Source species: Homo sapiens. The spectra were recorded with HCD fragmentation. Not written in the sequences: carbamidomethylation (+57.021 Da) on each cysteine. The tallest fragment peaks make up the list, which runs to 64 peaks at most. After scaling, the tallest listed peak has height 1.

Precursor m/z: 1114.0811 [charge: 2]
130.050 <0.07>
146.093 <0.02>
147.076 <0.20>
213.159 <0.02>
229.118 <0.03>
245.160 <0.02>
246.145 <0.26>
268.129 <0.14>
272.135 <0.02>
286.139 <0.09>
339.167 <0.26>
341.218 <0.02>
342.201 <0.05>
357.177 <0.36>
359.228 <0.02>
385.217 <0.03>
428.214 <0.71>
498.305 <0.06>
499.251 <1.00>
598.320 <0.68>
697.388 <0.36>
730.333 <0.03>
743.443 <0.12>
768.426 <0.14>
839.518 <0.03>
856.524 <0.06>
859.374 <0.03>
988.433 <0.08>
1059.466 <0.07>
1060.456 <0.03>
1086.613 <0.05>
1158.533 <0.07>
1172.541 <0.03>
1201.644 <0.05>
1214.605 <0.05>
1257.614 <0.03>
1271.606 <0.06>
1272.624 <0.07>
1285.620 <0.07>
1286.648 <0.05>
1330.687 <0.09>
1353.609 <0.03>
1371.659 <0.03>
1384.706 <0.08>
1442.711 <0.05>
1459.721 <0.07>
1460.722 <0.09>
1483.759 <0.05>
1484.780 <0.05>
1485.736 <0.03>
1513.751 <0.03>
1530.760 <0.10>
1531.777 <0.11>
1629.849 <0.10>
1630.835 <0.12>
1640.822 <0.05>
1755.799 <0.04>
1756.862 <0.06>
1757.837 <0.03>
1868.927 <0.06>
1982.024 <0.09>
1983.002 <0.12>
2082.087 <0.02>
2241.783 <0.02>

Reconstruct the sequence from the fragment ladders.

The uncharged mass of the precursor at m/z 1114.0811 (2+) is 2226.148 Da.

Take water plus a proton (19.018) as the start and read the y series from the C-terminus:
y1 147.076: +128.058 = Q
y2 246.145: +99.069 = V
y3 359.228: +113.083 = L/I
y? 743.443: +384.215 = a stretch of undetermined residues
y? 856.524: +113.081 = L/I
y? 1086.613: +230.089 = a gap that fits E + T, or M + V (order open)
y? 1201.644: +115.031 = D
y? 1330.687: +129.043 = E
y? 1459.721: +129.034 = E
y? 1530.760: +71.039 = A
What remains between the final y ion and the whole peptide (MH+)? 696.39 = a stretch of undetermined residues

Series: b; read from: N-terminus; start: a proton (1.007):
b? 286.139: +285.132 = a gap that fits E + R, or V + W (order open)
b? 357.177: +71.038 = A
b? 428.214: +71.037 = A
b? 499.251: +71.037 = A
b? 598.320: +99.069 = V
b? 697.388: +99.068 = V
b? 768.426: +71.038 = A
b? 1640.822: +872.396 = a stretch of undetermined residues
b? 1868.927: +228.105 = a gap that fits D + L/I, or E + V, or M + P, or N + N (order open)
b? 1982.024: +113.097 = L/I
Gap from the last b ion to MH+ - H2O: 227.12 = a gap that fits A + R, or L/I + N, or Q + V (order open)

From b 1640.822, y 743.443 and the neutral mass: 156.10 = R

The steps fix [285.132]AAAVVAEED[230.089]LR[228.105]LVQ, where a mass stands for residues that they leave open. Mass does not tell L from I, so L stands for either.

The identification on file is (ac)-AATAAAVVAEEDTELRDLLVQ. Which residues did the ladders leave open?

(ac)-AAT weighs 285.132, for the gap of 285.132.
TE weighs 230.090, for the gap of 230.089.
DL weighs 228.111, for the gap of 228.105.
Whole peptide: calculated 2226.138 Da, measured 2226.148.

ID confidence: very high, 99%
Peak identities: 130.050: y1-NH3; 147.076: y1; 213.159: int LV; 229.118: y2-NH3; 246.145: y2; 268.129: b3-H2O; 272.135: int RD; 286.139: b3; 339.167: b4-H2O; 341.218: y3-H2O; 342.201: y3-NH3; 357.177: b4; 359.228: y3; 385.217: int LRD; 428.214: b5; 498.305: int LRDL; 499.251: b6; 598.320: b7; 697.388: b8; 743.443: y6; 768.426: b9; 856.524: y7; 1086.613: y9; 1201.644: y10; 1330.687: y11; 1353.609: b14-H2O; 1442.711: y12-NH3; 1459.721: y12; 1460.722: y12 isotope; 1513.751: y13-NH3; 1530.760: y13; 1531.777: y13 isotope; 1640.822: b16; 1868.927: b18; 1982.024: b19